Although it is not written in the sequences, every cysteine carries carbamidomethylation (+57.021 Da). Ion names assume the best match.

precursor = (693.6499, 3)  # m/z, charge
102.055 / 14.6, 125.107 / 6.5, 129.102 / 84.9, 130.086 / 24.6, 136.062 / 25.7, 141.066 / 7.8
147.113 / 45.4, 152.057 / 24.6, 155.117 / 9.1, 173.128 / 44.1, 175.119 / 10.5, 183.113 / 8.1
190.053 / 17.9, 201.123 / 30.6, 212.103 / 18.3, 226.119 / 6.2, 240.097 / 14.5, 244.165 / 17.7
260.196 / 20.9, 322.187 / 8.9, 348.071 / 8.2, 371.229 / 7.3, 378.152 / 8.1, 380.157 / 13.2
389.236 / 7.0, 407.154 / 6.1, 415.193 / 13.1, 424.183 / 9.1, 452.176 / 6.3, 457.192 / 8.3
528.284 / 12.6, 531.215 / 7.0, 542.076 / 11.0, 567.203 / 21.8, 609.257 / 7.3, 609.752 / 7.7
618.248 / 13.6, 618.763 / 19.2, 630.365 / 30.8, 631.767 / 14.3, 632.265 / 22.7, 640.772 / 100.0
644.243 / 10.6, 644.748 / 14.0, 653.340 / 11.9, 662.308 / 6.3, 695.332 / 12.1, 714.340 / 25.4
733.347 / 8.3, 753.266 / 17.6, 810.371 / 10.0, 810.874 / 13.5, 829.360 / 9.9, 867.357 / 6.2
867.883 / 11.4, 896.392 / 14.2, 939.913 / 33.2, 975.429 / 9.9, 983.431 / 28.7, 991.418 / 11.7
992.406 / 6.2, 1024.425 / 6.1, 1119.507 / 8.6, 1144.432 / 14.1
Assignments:
147.113,y1 +K
260.196,y2 +I
389.236,y3 +E
991.418,y8
1119.507,y9 +K
810.371,y13^2
867.883,y14^2 +N(deam)
896.392,y15^2 +G
939.913,y16^2 +S
983.431,y17^2 +S
201.123,b2 +LS
129.102,y1-H2O
130.086,y1-NH3
371.229,y3-H2O
183.113,b2-H2O
173.128,a2
102.055,Imm-E
810.874,y13^2 isotope
Assignment: LSSGN(deam)EENKKEEDNDEIK
Reliability: fairly confident
Not ruled out: LSSGNEEN(deam)KKEEDNDEIK [doubtful]
Precursor error: -0.4 ppm
Matched intensity: 39%
Backbone bonds with an ion: 10 of 17
Source protein: Cysteine and histidine-rich domain-containing protein 1 (CHORDC1, Q9UHD1)
Position in protein: 135-152
Observed mass: 2077.928 Da

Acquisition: The sample is from Homo sapiens. Sample conditions: run type: fraction series; strain: HCCLM3; material: cells; health: hepatocellular carcinoma; method: Q Exactive, data-dependent LC-MS/MS. Acquired with HCD fragmentation.